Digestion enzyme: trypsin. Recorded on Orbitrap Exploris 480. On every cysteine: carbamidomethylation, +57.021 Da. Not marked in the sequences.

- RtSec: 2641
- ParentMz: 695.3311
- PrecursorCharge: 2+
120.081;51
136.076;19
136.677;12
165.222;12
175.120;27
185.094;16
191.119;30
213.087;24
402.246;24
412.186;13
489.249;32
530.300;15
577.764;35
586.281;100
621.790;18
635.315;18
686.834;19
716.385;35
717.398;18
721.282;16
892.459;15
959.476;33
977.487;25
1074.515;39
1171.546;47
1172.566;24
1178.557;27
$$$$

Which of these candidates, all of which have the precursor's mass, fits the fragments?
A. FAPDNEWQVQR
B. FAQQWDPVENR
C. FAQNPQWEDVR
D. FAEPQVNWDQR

Choice A, FAPDNEWQVQR. The b and y ion matches total 9 for A, 4 for B, 4 for C and 4 for D.

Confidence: 99%
Ion assignments:
120.081	F immonium
175.120	y1+
185.094	PD-CO internal
191.119	a2+
213.087	PD internal
402.246	y3+
530.300	y4+
577.764	y9-NH3++
586.281	y9++
621.790	y10++
716.385	y5+
959.476	y7+
1074.515	y8+
1171.546	y9+